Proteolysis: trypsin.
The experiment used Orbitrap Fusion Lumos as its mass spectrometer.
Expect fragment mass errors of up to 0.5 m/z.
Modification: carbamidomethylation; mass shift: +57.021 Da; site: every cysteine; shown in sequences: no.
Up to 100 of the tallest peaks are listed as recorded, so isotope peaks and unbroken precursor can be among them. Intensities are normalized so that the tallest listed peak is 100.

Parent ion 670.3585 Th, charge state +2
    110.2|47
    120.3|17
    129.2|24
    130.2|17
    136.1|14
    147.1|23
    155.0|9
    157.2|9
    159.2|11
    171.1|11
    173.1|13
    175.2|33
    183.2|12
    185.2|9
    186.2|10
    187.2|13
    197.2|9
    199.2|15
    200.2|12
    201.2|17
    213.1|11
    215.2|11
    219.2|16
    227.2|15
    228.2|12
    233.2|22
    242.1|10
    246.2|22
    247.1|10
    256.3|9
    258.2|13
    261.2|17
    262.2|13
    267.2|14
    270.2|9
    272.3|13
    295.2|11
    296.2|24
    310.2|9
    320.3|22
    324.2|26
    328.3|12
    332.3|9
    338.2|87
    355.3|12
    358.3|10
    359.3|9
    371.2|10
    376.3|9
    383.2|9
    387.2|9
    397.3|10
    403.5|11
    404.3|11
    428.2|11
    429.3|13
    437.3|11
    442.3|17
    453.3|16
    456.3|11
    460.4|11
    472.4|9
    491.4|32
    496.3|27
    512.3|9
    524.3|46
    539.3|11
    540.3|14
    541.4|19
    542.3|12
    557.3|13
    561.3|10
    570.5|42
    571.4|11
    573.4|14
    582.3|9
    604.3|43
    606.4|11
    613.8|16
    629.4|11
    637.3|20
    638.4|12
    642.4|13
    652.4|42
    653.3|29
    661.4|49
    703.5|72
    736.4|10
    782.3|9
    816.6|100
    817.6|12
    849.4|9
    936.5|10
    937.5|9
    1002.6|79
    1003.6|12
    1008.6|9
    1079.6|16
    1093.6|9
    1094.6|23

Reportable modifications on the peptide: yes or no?
None.

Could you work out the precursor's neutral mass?
First m/z − 1.00728, then × 2: 1338.702 Da.

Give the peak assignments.
imm(H) (110.2), imm(W) (159.2), a2+ (173.1), y1+ (175.2), b2-H2O+ (183.2), b2+ (201.2), y2+ (246.2), a3+ (310.2), b3+ (338.2), y4-NH3+ (387.2), y4+ (404.3), y5+ (491.4), a4+ (496.3), b4+ (524.3), y10++ (570.5), y6+ (604.3), b5+ (637.3), precursor-H2O++ (661.4), y7+ (703.5), b6+ (736.4), y8+ (816.6), y8+ 13C (817.6), b8+ (936.5), y9+ (1002.6), y9+ 13C (1003.6), b10+ (1094.6)

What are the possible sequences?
{"AEHWIVLSGTAR": "near certain, 99%"}

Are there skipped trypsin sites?
No, none.